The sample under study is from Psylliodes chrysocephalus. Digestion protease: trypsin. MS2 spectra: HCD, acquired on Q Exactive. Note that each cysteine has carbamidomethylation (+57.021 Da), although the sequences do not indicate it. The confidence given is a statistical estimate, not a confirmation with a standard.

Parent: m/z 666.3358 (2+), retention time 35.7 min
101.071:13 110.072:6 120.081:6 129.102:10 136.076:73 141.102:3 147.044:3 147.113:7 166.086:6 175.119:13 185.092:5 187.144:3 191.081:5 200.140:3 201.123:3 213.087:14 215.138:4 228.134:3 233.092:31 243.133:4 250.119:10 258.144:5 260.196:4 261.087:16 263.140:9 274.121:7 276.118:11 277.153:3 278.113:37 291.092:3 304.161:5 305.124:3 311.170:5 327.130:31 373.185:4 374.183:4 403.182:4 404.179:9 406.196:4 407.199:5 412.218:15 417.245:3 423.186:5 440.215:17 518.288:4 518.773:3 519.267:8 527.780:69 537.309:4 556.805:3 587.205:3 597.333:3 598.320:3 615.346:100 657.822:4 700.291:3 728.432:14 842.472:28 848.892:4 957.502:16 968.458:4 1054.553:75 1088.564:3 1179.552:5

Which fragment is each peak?
Y immonium (136.076), y1 (175.119), internal PD-28 (185.092), internal TL-28 (187.144), internal NL-28 (200.140), internal PD (213.087), internal TL (215.138), internal NL (228.134), internal LE (243.133), a2 (250.119), b2-17 (261.087), b2 (278.113), y2 (304.161), internal NPD (327.130), y3 (417.245), internal PDNL (440.215), y4 (518.288), y9-18(2+) (518.773), y9-17(2+) (519.267), y9(2+) (527.780), b5-17 (587.205), y5-18 (597.333), y5-17 (598.320), y5 (615.346), precursor-17(2+) (657.822), b6-17 (700.291), y6 (728.432), y7 (842.472), y8 (957.502), y9 (1054.553)

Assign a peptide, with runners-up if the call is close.
1) YNPDNLPTLER	0.99

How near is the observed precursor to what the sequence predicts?
With a calculated m/z of 666.3331, the error comes to +4.0 ppm.

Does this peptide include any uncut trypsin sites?
Zero.